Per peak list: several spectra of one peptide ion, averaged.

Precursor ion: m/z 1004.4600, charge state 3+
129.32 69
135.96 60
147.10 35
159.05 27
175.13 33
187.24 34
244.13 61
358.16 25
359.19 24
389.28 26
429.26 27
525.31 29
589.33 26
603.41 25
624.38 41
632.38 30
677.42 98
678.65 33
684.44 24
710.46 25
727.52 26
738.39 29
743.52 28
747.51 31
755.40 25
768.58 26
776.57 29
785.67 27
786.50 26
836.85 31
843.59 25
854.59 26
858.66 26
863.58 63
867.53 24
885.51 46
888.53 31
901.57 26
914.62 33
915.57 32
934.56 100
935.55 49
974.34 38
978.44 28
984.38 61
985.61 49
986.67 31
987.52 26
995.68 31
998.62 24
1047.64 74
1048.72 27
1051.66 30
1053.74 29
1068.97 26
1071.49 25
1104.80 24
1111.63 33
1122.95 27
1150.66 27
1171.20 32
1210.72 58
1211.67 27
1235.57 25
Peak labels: y(1) +K (147.10) | y(6) (677.42) | y(7) +V (776.57) | y(8) +S (863.58) | y(9) +A (934.56) | y(10) +L (1047.64) | y(11) +Y (1210.72) | b(5) (525.31) | b(6) +V (624.38) | b(7) +N (738.39) | b(8) +F (885.51) | b(9) +V (984.38) | b(10) +S (1071.49) | b(15)^2 (836.85) | b(16)^2 +E (901.57) | b(8)-H2O (867.53) | precursor-H2O^3 (998.62) | Imm-Y (135.96) | Imm-W (159.05) | y(9) M+1 (935.55) | y(10) M+1 (1048.72)
Candidates:
- GHNSEVNFVSWDENGEYLASVSQDTVK [0.99]
Mods: none; Chemical formula: C130H191N35O48; Theoretical neutral mass: 3010.3581 Da; Share of listed intensity explained: 42%; Cleavages seen: 14 of 26

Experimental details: The sample was prepared from Zea mays. Fragmentation method: HCD. Fragments were measured at unit resolution, so match them within 0.5 m/z.